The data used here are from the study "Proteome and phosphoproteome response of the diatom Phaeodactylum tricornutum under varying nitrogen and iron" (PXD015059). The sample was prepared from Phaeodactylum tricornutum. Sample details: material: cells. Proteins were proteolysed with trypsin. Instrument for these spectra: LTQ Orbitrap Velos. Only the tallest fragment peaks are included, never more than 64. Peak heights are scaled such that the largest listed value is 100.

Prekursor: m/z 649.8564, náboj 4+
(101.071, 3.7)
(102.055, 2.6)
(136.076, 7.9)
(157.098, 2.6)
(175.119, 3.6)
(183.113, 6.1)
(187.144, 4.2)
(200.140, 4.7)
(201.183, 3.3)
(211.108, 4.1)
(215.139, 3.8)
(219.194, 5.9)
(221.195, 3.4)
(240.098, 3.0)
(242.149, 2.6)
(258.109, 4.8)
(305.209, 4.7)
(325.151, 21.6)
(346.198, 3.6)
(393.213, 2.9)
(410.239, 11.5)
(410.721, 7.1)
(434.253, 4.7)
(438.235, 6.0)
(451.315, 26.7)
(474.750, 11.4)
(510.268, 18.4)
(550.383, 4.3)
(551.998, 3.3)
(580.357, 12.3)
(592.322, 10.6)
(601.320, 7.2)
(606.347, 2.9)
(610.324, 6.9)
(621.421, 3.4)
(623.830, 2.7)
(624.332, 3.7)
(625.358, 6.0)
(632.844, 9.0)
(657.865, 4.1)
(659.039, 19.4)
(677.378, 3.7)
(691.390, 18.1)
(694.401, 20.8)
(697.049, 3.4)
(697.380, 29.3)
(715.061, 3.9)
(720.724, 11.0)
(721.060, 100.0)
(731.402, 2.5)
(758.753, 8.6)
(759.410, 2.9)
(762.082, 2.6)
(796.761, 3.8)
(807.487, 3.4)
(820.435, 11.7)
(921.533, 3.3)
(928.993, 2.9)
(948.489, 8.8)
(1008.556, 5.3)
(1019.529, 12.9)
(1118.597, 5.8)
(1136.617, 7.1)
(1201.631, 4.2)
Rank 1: [iTRAQ8plex]-ETGVEQAVTIQGASNLNEK[iTRAQ8plex] (prob. 99%)
Molecular formula: C96[13C]14H186N30[15N]2O39; Calculated monoisotopic mass: 2595.3965 Da; Precursor mass error: -0.0 ppm; Intensity explained: 34%; Backbone bonds with an ion: 15 of 18; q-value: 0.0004; Measured neutral mass: 2595.396 Da; Order taken from the database: T2-G3, T9-I10, G12-A13
Peak assignments: {"451.315": "y_1", "694.401": "y_3", "691.390": "b_4", "1019.529": "b_7", "580.357": "y_2", "820.435": "b_5", "592.322": "b_3", "632.844": "y_9^2", "948.489": "b_6", "1136.617": "y_8", "1118.597": "b_8", "1008.556": "y_6", "434.253": "b_1", "305.209": "intact tag", "1201.631": "b_9-H2O", "624.332": "y_9-NH3^2", "677.378": "y_3-NH3", "101.071": "imm. Q", "807.487": "y_4", "921.533": "y_5", "623.830": "y_9-H2O^2", "102.055": "imm. E", "731.402": "y_11-NH3^2"}